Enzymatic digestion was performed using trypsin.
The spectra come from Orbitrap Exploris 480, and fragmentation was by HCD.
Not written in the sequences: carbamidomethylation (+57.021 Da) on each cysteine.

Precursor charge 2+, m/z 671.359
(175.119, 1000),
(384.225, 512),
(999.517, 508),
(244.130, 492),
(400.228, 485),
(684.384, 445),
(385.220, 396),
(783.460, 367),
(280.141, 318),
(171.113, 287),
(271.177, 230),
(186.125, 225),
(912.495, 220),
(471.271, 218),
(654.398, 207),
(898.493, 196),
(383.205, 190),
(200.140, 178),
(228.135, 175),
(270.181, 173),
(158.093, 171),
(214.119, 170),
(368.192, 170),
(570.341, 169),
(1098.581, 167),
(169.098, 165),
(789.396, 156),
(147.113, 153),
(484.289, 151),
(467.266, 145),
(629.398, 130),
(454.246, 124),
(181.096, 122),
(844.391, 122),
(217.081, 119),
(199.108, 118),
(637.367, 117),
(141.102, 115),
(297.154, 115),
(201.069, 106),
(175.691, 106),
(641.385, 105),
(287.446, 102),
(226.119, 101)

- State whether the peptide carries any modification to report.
  Negative.

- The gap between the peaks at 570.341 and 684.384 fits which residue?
  The separation is 114.043, consistent with asparagine (N) at residue mass 114.043.

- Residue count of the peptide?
  The peptide has 14 residues.

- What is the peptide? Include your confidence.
  SGVVSEVNAVPGAR
Reliability: 0.99

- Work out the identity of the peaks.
  y1-NH3 158.093
int. AV 171.113
y1 175.119
int. VN-CO 186.125
int. VN 214.119
int. SE 217.081
b3-H2O 226.119
b3 244.130
y4-NH3 383.205
int. VNAV 384.225
y4 400.228
y6 570.341
y7 684.384
y8 783.460
y9 912.495
y10 999.517
y11 1098.581

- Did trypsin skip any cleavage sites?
  None present.

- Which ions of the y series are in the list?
  y1, y4, y6, y7, y8, y9, y10 and y11.

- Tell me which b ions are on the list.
  b3.

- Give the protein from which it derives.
  Heavy metal cation tricomponent efflux membrane fusion protein NimB (CzcB-like) (nimB, Q1LBD5), residues 190 to 203.